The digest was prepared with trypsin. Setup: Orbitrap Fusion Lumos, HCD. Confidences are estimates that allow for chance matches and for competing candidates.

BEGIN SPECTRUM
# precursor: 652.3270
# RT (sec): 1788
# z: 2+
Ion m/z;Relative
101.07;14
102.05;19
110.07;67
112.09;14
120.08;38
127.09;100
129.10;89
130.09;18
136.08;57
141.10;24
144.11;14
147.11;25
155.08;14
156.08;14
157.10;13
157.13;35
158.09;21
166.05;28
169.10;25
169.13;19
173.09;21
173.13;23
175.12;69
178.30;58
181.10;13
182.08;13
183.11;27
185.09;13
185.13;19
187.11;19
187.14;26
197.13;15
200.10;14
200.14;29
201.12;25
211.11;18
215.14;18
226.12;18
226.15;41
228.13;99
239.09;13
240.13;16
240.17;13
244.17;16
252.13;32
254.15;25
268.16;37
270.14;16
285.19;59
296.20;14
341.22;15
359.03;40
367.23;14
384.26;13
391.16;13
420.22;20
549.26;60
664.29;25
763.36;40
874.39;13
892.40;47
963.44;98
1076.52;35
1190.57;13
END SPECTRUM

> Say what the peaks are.
y1 +R	175.12
y4 +STG	420.22
y5 +E	549.26
y6 +D	664.29
y7 +V	763.36
y8 +E	892.40
y9 +A	963.44
y10 +I	1076.52
y11 +N	1190.57
b2 +IN	228.13
b3 +I	341.22
y1-NH3	158.09
y8-H2O	874.39
b2-NH3	211.11
a2	200.14
immonium E	102.05
immonium R-NH3	112.09

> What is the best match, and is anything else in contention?
INIAEVDESTGR
Certainty: 99%

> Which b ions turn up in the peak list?
b2 and b3.

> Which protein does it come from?
40S ribosomal protein S21 (O3P69_017252, A0AAW0TVK1), residues 34 to 45 (not unique: other genes encoding it, 1).